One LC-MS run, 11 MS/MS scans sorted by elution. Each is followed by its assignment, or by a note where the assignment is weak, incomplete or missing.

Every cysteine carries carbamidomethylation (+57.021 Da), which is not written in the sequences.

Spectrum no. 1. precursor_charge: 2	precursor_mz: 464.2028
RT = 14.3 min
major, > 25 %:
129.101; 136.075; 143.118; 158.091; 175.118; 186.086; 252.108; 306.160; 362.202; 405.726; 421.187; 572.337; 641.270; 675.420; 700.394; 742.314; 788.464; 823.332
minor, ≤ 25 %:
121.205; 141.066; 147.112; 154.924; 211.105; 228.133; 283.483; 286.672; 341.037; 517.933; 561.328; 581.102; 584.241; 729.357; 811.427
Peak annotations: y1 = 175.118 | y2 = 306.160 | y3 = 421.187 | y4 = 584.241 | y5 = 641.270 | y6 = 742.314 | b2 = 186.086 | a2 = 158.091 | imm. Y = 136.075
Candidates:
  NATGYDMR | confident, 99%

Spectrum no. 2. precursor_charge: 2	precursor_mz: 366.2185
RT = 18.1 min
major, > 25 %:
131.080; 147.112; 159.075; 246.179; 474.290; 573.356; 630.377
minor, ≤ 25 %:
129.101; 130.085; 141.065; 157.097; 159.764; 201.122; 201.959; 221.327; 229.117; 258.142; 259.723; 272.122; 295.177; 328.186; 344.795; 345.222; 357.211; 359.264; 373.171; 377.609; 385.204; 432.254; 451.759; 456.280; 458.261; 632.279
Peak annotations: y1 = 147.112 | y2 = 246.179 | y3 = 359.264 | y4 = 474.290 | y5 = 573.356 | y6 = 630.377 | b2 = 159.075 | b3 = 258.142 | b4 = 373.171 | y1-H2O = 129.101 | y1-NH3 = 130.085 | y4-H2O = 456.280 | b2-H2O = 141.065 | a2 = 131.080 | p-H2O++ = 357.211 | int. GV = 157.097 | int. DI-CO = 201.122 | int. DI = 229.117 | int. GVD = 272.122 | int. VDI = 328.186 | int. GVDI = 385.204
Candidates:
  TGVDIVK | confident, 99%

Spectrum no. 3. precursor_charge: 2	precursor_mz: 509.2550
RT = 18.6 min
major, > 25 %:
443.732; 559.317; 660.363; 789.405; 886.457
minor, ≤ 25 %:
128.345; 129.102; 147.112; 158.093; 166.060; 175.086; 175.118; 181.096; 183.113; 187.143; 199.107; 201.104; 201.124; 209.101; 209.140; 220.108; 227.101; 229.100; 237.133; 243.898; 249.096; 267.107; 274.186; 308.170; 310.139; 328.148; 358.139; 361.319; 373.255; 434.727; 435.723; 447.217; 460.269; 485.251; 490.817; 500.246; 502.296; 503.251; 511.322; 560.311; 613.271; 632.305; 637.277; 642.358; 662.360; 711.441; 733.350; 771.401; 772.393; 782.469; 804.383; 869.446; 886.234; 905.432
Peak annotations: y1 = 175.118 | y2 = 274.186 | y3 = 373.255 | y4 = 502.296 | y5 = 559.317 | y6 = 660.363 | y7 = 789.405 | y8 = 886.457 | y8++ = 443.732 | b2 = 229.100 | b3 = 358.139 | y1-NH3 = 158.093 | y6-H2O = 642.358 | y7-H2O = 771.401 | y8-H2O++ = 434.727 | a2 = 201.104 | p-H2O++ = 500.246 | int. PE-CO = 199.107 | int. PE = 227.101 | int. PET-H2O = 310.139 | int. PET = 328.148
Candidates:
  MPETGEVVR | confident, 99%

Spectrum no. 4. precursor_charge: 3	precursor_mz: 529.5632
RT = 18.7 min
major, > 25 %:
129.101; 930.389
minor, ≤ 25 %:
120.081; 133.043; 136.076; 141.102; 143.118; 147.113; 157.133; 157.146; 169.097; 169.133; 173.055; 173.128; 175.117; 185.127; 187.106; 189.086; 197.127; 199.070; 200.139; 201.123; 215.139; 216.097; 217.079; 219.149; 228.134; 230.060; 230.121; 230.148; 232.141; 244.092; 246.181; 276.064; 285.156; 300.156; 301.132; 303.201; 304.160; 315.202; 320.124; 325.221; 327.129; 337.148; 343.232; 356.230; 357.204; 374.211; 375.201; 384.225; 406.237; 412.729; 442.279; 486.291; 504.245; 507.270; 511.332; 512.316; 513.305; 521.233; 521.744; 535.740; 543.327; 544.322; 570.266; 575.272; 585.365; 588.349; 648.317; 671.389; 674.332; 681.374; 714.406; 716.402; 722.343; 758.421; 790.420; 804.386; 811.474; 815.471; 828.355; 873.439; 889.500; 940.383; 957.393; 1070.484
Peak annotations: y1 = 175.117 | y2 = 304.160 | y4 = 570.266 | y6 = 828.355 | y7 = 957.393 | y8 = 1070.484 | y8++ = 535.740 | b2 = 276.064 | a1 = 133.043
Candidates:
  CDQILEEEHEER | probable, 90%

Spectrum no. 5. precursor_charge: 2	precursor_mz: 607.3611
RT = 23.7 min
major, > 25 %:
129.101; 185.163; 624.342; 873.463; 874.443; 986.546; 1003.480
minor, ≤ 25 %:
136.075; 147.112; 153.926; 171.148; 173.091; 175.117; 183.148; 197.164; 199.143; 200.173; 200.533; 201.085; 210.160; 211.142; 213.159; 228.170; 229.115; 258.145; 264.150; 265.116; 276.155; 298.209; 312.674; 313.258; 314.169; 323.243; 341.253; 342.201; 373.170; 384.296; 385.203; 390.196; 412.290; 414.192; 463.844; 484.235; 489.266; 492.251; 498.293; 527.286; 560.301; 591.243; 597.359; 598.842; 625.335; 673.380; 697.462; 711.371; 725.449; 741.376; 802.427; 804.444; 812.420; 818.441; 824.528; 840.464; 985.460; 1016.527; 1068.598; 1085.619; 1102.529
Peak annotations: y1 = 147.112 | y2 = 276.155 | y3 = 390.196 | y4 = 489.266 | y5 = 560.301 | y6 = 673.380 | y7 = 802.427 | y8 = 873.463 | y9 = 986.546 | y10 = 1085.619 | b2 = 228.170 | b3 = 341.253 | b4 = 412.290 | b7 = 725.449 | y1-H2O = 129.101 | y2-H2O = 258.145 | y3-NH3 = 373.170 | y10-NH3 = 1068.598 | b2-H2O = 210.160 | b2-NH3 = 211.142 | b3-H2O = 323.243 | a2 = 200.173 | a3 = 313.258 | a4 = 384.296 | a7 = 697.462 | p-NH3++ = 598.842 | int. LAE = 314.169
Candidates:
  KVLAELAVNEK | confident, 99%

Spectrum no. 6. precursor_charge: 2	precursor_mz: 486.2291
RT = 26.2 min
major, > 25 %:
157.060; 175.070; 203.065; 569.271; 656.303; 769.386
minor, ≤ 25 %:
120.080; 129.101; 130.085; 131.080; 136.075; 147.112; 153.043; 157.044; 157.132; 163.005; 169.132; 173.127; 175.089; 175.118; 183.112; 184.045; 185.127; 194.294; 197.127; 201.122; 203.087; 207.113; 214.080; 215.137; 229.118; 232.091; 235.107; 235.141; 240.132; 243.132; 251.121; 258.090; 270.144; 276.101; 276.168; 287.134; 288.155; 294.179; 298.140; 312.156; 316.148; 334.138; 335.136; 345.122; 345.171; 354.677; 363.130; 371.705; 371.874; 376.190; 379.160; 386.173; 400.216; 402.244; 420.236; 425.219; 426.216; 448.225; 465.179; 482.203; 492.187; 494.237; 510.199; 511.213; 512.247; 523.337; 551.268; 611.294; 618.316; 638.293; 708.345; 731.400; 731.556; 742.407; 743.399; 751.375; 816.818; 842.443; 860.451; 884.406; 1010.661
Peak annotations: y1 = 147.112 | y2 = 294.179 | y3 = 425.219 | y4 = 512.247 | y5 = 569.271 | y6 = 656.303 | y7 = 769.386 | y8 = 884.406 | b2 = 203.065 | b3 = 316.148 | y1-H2O = 129.101 | y1-NH3 = 130.085 | y2-H2O = 276.168 | y4-H2O = 494.237 | y6-H2O = 638.293 | y7-H2O = 751.375 | y7-H2O++ = 376.190 | b3-H2O = 298.140 | a2 = 175.070 | a3 = 288.155 | int. IS-CO = 173.127 | int. IS-H2O = 183.112 | int. IS = 201.122 | int. SGS-H2O = 214.080 | int. DI = 229.118 | int. SGS = 232.091 | int. GSM-H2O = 258.090 | int. GSM = 276.101 | int. SGSM = 363.130 | imm. F = 120.080
Candidates:
  SDISGSMFK | confident, 99%

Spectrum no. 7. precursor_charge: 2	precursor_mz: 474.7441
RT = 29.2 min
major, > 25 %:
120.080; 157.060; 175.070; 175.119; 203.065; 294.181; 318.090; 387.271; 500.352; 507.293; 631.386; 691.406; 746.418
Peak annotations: y1 = 175.119 | y3 = 387.271 | y4 = 500.352 | y5 = 631.386 | y6 = 746.418 | b2 = 203.065 | b3 = 318.090 | a2 = 175.070
Candidates:
  SDDMLIVR | confident, 99%

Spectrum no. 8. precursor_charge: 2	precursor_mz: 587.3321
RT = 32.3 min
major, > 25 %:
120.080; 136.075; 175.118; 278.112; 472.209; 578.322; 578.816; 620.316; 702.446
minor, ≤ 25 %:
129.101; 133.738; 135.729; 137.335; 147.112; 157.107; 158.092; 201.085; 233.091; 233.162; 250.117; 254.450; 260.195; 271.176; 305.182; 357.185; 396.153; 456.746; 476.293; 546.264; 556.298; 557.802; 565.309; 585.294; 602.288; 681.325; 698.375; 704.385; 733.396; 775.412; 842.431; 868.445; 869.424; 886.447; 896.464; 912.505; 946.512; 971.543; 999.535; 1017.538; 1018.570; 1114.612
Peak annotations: y1 = 175.118 | y6 = 702.446 | y8 = 946.512 | y9 = 1017.538 | b3 = 357.185 | b4 = 472.209 | b5 = 585.294 | b6 = 698.375 | b8 = 886.447 | b9 = 999.535 | y1-H2O = 157.107 | y1-NH3 = 158.092 | y2-NH3 = 271.176 | b8-H2O = 868.445 | b8-NH3 = 869.424 | a9 = 971.543 | p-H2O++ = 578.322 | p-NH3++ = 578.816 | int. AE = 201.085
Candidates:
  RAEDLLSTLR | confident, 99%

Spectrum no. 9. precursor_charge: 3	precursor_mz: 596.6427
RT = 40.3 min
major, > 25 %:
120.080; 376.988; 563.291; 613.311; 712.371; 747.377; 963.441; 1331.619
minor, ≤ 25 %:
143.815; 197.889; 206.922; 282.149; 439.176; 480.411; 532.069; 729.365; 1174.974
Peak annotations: y5 = 563.291 | y5++ = 282.149 | y7 = 747.377 | y9 = 963.441 | b6 = 613.311 | b7 = 712.371 | y7-H2O = 729.365 | imm. F = 120.080
Candidates:
  HGIGTFVLDTPSPSGFR | probable, 90%

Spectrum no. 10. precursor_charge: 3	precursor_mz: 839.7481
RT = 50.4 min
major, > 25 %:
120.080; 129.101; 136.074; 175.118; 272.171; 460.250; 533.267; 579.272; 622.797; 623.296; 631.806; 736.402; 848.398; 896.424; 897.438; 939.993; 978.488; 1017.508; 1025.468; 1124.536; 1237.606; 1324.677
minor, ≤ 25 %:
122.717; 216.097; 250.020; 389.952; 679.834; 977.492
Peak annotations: y1 = 175.118 | y4 = 460.250 | y6 = 736.402 | y7 = 896.424 | y8 = 1025.468 | y9 = 1124.536 | y10 = 1237.606 | b10 = 978.488 | b11++ = 533.267 | y16-NH3++ = 897.438 | b13-H2O++ = 631.806 | int. SQ = 216.097 | imm. Y = 136.074
Candidates:
  QAADLHASALSQSIVECYLGLDR | probable, 90%

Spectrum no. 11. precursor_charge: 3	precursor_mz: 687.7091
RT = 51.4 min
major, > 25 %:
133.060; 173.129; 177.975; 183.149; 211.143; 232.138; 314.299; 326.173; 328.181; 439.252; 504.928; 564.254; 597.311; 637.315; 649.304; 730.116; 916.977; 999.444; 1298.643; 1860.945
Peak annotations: y2 = 232.138 | y5 = 597.311 | y9 = 999.444 | y11++ = 564.254 | y13++ = 649.304 | b2 = 211.143 | b4 = 439.252 | y18-H2O++ = 916.977 | a2 = 183.149
Candidates:
  LPLDVLIGLGAGSEEHIDGR | possible, 45%
  LPLDVLLGLGAGSEEHIDGR | possible, 45%

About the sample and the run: Digestion enzyme: trypsin. Fragmentation by HCD; spectra measured on Orbitrap Exploris 480.